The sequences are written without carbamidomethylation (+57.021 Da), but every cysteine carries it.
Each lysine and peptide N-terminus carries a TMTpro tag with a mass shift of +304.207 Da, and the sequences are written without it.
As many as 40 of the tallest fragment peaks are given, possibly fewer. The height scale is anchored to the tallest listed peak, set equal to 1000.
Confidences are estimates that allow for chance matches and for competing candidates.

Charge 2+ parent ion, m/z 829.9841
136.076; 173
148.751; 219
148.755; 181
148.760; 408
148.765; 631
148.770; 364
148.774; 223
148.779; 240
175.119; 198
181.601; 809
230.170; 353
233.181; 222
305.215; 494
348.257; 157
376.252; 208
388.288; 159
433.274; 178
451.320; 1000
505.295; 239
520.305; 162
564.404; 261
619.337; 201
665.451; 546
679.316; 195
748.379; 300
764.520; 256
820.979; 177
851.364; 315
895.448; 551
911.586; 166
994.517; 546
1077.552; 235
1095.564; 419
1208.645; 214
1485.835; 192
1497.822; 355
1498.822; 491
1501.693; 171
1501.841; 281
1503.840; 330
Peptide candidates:
1) AENEFVTLK [0.50]
2) AENEFVTIK [0.50]
Leucine and isoleucine cannot be told apart here.
Peak assignments under the best match:
305.215 → intact tag
348.257 → a1
376.252 → b1
451.320 → y1
505.295 → b2
564.404 → y2
619.337 → b3
665.451 → y3
748.379 → b4
764.520 → y4
820.979 → p-H2O²⁺
895.448 → b5
911.586 → y5
994.517 → b6
1077.552 → b7-H2O
1095.564 → b7
1208.645 → b8

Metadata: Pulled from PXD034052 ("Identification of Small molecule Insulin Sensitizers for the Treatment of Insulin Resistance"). Sample source (organism): Mus musculus. The protein sample was treated with trypsin for digestion. MS2 spectra: HCD, acquired on Orbitrap Eclipse.